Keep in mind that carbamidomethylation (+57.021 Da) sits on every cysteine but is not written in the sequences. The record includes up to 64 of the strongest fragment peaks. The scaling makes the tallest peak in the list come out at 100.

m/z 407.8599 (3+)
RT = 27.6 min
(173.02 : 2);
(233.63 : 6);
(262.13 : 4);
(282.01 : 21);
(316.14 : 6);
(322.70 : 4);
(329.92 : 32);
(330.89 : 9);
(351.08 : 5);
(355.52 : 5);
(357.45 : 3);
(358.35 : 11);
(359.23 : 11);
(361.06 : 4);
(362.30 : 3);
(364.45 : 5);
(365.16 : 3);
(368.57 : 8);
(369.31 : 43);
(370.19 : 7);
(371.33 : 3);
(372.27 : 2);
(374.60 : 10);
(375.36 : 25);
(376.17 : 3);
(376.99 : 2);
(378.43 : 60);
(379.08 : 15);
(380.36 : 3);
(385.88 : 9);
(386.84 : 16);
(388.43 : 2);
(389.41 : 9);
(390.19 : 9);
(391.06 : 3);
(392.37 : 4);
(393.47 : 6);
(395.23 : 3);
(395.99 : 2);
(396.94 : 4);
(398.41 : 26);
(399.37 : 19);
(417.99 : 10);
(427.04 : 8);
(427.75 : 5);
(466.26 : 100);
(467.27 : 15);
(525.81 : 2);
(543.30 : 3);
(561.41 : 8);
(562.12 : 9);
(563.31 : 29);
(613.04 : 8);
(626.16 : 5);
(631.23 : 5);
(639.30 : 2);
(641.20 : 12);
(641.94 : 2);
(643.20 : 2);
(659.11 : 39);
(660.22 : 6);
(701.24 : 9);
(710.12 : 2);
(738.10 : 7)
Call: EGT[Phospho]PPPPPPPR
Conf.: 99%
Other candidates: none
Modifications: phosphorylation on T3
Molecular formula: C52H81N14O18P
Calculated monoisotopic mass: 1220.5591 Da
Mass error: -1.0 ppm
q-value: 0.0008
Source protein: Nuclear receptor corepressor 2 (Ncor2, Q9WU42)
Protein positions: 1348-1358
Protein's organism: Mus musculus
Neutral mass: 1220.558 Da
Fragment matches: 282.01 -> y5^2 or b5^2, 329.92 -> b7-H3PO4^2 or b6^2, 369.31 -> y3, 370.19 -> y3 M+1, 375.36 -> p-H3PO4^3, 378.43 -> b8-H3PO4^2 or b7^2, 466.26 -> y4, 467.27 -> y4 M+1, 562.12 -> b5, 563.31 -> y5, 641.20 -> b6-H2O, 659.11 -> b6

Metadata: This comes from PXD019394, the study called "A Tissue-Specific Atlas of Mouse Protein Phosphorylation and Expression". The sample originates from Mus musculus. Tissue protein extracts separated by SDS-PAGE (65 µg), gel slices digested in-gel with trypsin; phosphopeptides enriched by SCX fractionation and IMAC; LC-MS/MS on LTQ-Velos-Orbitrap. Sample conditions: run type: fraction series; material: testis; extract: phosphopeptides, SCX-IMAC enrichment; fraction: 4. Protein cleavage by trypsin. The fragments were produced by CID. The fragment scans are low resolution (about ±0.5 m/z).